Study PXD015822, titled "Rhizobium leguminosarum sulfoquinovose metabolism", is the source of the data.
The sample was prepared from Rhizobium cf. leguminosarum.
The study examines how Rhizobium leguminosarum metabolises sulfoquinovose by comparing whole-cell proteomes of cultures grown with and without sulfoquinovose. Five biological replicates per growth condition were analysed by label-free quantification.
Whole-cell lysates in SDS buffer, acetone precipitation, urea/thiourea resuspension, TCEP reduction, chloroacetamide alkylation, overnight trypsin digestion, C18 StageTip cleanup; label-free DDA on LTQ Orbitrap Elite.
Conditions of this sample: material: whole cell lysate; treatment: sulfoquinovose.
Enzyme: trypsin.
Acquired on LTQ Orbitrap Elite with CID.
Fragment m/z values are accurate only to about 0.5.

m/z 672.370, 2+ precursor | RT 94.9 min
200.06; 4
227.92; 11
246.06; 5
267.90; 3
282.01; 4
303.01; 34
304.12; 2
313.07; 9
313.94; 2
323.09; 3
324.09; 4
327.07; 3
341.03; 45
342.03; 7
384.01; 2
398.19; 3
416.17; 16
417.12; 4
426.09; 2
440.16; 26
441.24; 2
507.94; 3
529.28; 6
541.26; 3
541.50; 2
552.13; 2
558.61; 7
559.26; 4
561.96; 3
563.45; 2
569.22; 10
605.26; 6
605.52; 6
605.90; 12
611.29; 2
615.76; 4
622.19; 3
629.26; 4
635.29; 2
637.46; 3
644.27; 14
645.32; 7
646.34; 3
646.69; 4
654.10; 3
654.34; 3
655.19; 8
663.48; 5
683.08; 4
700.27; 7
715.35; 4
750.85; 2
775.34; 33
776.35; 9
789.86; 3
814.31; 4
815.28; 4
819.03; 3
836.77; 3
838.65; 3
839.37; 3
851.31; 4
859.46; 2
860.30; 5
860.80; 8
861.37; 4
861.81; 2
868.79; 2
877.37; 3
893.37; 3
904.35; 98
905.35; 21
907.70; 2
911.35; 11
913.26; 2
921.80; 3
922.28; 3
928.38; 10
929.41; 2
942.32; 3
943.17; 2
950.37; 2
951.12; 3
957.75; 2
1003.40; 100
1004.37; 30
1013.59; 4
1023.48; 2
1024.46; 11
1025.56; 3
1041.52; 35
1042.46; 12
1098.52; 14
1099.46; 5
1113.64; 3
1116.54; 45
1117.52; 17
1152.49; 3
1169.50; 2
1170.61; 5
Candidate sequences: {"NLLVEMDLLGAR": "99%"}
Mods: none
Elemental formula: C58H102N16O18S
Calculated monoisotopic mass: 1342.7279 Da
Bond coverage: 10 of 11
Observed mass: 1342.725 Da
Order not shown by the fragments: N1-L2
Annotated peaks:
| m/z | ion |
|---|---|
| 200.06 | a_2 |
| 227.92 | b_2 |
| 246.06 | y_2 |
| 303.01 | y_3 |
| 313.07 | a_3 |
| 323.09 | b_3-H2O |
| 324.09 | b_3-NH3 |
| 341.03 | b_3 |
| 398.19 | y_4-H2O |
| 416.17 | y_4 |
| 417.12 | y_4 M+1 |
| 440.16 | b_4 |
| 441.24 | b_4 M+1 |
| 529.28 | y_5 |
| 541.26 | a_5 |
| 552.13 | b_5-NH3 |
| 569.22 | b_5 |
| 644.27 | y_6 |
| 645.32 | y_6 M+1 |
| 700.27 | b_6 |
| 775.34 | y_7 |
| 776.35 | y_7 M+1 |
| 904.35 | y_8 |
| 905.35 | y_8 M+1 |
| 911.35 | b_8-NH3 |
| 928.38 | b_8 |
| 929.41 | b_8 M+1 |
| 1003.40 | y_9 |
| 1004.37 | y_9 M+1 |
| 1023.48 | b_9-H2O |
| 1024.46 | b_9-NH3 |
| 1025.56 | b_9-NH3 M+1 |
| 1041.52 | b_9 |
| 1042.46 | b_9 M+1 |
| 1098.52 | b_10 |
| 1116.54 | y_10 |
| 1117.52 | y_10 M+1 |
| 1152.49 | b_11-NH3 |
| 1169.50 | b_11 |